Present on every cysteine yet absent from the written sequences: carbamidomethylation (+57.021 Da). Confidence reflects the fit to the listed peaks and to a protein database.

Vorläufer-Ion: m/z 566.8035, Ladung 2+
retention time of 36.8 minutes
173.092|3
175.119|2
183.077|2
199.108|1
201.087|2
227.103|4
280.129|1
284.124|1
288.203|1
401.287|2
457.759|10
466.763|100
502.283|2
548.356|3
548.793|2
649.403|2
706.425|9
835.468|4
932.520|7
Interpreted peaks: 175.119: y1, 288.203: y2, 401.287: y3, 548.356: y4, 649.403: y5, 706.425: y6, 835.468: y7, 932.520: y8, 466.763: y8^2+, 502.283: y9^2+, 201.087: b2, 457.759: y8-H2O^2+, 183.077: b2-H2O, 280.129: b3-H2O, 173.092: a2, 199.108: int(PE-CO), 227.103: int(PE), 284.124: int(PEG)
Putative peptide: EAPEGTFLIR (almost certain, 99%)
Molecular formula: C51H81N13O16
Calculated monoisotopic mass: 1131.5924 Da
Share of listed intensity explained: 99%
Bond coverage: 9 of 9
Measured neutral mass: 1131.592 Da
Residues the ladder does not order: none

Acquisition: The sample: run type: standard. Fragmentation type: HCD. Sample: chemically synthesised peptides.